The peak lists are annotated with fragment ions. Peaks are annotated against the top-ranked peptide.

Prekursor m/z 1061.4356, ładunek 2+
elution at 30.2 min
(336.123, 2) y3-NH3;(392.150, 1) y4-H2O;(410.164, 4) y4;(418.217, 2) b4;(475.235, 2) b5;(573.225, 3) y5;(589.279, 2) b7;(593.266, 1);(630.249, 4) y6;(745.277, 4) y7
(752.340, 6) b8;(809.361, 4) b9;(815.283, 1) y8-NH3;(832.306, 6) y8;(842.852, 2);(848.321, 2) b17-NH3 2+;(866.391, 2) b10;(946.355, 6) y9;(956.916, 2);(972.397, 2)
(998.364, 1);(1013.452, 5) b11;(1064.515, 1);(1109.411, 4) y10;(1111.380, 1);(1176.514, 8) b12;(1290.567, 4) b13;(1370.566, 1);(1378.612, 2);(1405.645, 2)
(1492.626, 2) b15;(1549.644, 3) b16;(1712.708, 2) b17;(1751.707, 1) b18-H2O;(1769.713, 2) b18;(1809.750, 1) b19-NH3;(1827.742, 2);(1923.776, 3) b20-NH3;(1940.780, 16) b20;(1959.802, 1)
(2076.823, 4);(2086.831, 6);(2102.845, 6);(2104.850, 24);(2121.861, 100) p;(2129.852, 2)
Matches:
1. RGFGGGGYGGFYNSDGYGGNY (99%)
Elemental formula: C95H120N26O31 | Theoretical neutral mass: 2120.8613 Da | Share of listed intensity explained: 77% | Bonds covered: 15 of 20 | Measured neutral mass: 2120.857 Da

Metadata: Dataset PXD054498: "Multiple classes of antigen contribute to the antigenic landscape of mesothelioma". Species sampled: Homo sapiens. The sample: material: pleural effusion cells; clinical group: epithelioid malignant pleural mesothelioma; extract: HLA class I peptides (W6/32 immunoprecipitation). Protease digestion: not performed. Spectra from Bruker Daltonics timsTOF series.